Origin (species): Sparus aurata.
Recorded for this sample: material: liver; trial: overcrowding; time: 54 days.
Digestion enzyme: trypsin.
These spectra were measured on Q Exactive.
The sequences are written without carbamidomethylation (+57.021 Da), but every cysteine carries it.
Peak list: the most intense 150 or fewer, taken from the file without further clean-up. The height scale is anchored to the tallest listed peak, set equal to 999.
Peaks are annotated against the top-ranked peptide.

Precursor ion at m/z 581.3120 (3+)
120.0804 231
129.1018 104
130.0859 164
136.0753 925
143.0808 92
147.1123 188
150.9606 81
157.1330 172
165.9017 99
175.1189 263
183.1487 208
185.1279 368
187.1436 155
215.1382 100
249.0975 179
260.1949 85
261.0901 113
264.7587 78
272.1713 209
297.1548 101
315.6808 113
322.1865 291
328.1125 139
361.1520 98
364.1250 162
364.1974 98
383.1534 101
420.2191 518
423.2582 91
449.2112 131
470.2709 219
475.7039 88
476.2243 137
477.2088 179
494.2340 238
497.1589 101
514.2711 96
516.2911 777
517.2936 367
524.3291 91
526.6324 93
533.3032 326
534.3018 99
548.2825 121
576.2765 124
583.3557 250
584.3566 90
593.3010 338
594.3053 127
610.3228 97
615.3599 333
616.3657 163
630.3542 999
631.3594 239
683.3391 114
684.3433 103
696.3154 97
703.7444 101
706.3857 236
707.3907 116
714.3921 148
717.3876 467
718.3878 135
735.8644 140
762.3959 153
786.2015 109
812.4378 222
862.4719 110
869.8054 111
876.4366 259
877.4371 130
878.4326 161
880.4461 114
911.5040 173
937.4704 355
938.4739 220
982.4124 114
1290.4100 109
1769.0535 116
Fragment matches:
630.35  y6
136.08  imm(Y)
420.22  y4
717.39  y7
937.47  y9
593.30  b5
533.30  y5
175.12  y1
631.36  y6 iso1
494.23  b4
706.39  b6
938.47  y9 iso1
249.10  b2-17
477.21  b4-17
364.13  b3-17
476.22  b4-18
718.39  y7 iso1
594.31  b5 iso1
576.28  b5-17
707.39  b6 iso1
880.45  y8
315.68  y6^2
862.47  b8
297.15  b5^2
534.30  y5 iso1
Putative peptide: QHDIVIVGYSPLGTSR
Confidence: 99%
Alternative assignments: -
Elemental formula: C77H124N22O24 | Precursor error: -1.0 ppm | Share of listed intensity explained: 44% | Organism: Sparus aurata | Observed mass: 1740.914 Da | Residues the ladder does not order: Q1-I4, G13-S15